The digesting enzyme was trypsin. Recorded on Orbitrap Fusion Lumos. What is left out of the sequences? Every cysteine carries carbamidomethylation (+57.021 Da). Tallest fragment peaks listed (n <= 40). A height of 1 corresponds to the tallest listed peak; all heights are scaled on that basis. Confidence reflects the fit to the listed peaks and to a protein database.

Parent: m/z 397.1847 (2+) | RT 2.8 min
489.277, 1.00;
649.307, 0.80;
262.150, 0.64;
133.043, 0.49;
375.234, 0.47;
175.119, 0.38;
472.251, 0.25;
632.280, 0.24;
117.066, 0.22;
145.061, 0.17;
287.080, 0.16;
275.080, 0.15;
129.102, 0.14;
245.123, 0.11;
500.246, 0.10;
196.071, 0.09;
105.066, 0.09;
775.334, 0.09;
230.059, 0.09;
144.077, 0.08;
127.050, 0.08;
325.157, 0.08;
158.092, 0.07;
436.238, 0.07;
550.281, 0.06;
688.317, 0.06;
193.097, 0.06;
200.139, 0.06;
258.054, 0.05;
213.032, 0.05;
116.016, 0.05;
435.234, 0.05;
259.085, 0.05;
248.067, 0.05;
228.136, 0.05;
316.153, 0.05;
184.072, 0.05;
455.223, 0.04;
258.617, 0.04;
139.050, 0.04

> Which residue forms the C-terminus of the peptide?
It is arginine (R).

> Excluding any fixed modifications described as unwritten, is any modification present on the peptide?
Nope.

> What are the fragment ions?
175.12 -> y1+, 262.15 -> y2+, 375.23 -> y3+, 489.28 -> y4+, 649.31 -> y5+, 325.16 -> y5++, 145.06 -> b2+, 158.09 -> y1-NH3+, 245.12 -> y2-NH3+, 472.25 -> y4-NH3+, 632.28 -> y5-NH3+, 316.15 -> y5-H2O++, 127.05 -> b2-H2O+, 287.08 -> b3-H2O+, 117.07 -> a2+, 200.14 -> NL-CO internal, 228.14 -> NL internal, 230.06 -> SC-H2O internal, 248.07 -> SC internal, 275.08 -> CN internal, 133.04 -> immonium C(cam)

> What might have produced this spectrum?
{"GSCNLSR": 0.99}

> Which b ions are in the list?
b2.

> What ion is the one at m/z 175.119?
The ion y1+ accounts for m/z 175.119: the last residue (R), charge 1+.